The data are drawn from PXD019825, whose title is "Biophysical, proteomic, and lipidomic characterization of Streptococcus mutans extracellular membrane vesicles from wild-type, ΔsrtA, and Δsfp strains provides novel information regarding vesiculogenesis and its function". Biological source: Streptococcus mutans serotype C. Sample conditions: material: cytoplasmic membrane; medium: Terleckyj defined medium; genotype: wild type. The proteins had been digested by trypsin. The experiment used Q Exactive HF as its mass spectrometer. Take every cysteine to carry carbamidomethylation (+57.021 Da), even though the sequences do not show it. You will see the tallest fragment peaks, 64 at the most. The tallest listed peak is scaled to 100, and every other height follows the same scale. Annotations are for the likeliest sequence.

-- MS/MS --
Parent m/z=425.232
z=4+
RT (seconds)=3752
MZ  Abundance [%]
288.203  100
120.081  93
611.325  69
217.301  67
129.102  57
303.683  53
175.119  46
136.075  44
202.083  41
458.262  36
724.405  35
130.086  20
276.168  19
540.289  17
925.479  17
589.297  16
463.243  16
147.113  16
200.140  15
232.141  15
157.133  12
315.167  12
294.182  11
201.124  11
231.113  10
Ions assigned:
m/z 175.119: y1
m/z 201.124: IS internal
m/z 202.083: SN internal
m/z 288.203: y2
m/z 315.167: ISN internal
m/z 458.262: b4
m/z 463.243: y8++
m/z 540.289: y4
m/z 589.297: b5
m/z 611.325: y5
m/z 724.405: y6
m/z 925.479: y8
ID: KTLDMAISNIAHDIR [high]
Chemical formula: C72H124N22O23S
Monoisotopic mass: 1696.8930 Da
Bonds covered: 8 of 14
Precursor neutral mass: 1696.899 Da
Stretches of unproven order: K1-D4, A6-I7, S8-N9, H12-D13